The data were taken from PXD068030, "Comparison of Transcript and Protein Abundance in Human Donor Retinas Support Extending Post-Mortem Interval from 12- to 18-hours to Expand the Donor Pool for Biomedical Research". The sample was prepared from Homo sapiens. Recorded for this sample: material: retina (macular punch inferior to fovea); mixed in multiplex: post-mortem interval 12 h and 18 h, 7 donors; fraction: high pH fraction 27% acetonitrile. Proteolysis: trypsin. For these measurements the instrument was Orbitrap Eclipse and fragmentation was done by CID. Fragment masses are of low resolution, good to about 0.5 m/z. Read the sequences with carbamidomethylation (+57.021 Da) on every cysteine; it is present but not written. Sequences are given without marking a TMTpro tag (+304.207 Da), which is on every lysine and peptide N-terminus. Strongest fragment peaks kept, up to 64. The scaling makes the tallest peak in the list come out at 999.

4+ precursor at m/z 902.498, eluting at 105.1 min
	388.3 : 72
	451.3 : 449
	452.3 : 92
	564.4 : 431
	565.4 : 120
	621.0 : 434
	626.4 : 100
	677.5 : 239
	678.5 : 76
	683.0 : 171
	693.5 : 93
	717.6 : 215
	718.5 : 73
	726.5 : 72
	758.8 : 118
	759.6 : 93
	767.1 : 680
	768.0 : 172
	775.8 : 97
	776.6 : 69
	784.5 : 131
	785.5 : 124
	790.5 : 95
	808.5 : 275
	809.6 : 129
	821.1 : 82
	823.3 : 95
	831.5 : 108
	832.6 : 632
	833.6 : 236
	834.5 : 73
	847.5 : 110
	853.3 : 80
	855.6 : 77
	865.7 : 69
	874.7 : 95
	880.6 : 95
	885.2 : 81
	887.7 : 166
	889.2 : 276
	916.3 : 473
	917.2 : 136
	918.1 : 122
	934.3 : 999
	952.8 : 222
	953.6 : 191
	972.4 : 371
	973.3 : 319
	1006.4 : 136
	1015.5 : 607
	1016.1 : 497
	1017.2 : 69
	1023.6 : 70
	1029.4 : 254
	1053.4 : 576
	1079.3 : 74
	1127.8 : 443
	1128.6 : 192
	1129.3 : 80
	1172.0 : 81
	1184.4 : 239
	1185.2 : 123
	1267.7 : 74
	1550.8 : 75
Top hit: EAQTLCDELSVLIGEQYLKDELK
Conf.: 0.99
Modifications: only the fixed ones | Chemical formula: C141[13C]21H267N31[15N]6O51S | Matched intensity: 49% | Cleavages seen: 14 of 22 | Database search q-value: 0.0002
Annotated peaks: y1 (451.3) | y1+i (452.3) | y2 (564.4) | y2+i (565.4) | y5(2+) (621.0) | b8(2+) (626.4) | y6(2+) (677.5) | b9(2+) (683.0) | y3 (693.5) | b10(2+) (726.5) | b11-H2O(2+) (767.1) | b11(2+) (775.8) | y4-H2O (790.5) | y4 (808.5) | y4+i (809.6) | b12(2+) (832.6) | b5 (847.5) | y9(2+) (887.7) | b13(2+) (889.2) | y10(2+) (916.3) | y11(2+) (972.4) | y12(2+) (1029.4) | b17(2+) (1127.8) | b18(2+) (1184.4) | b11 (1550.8)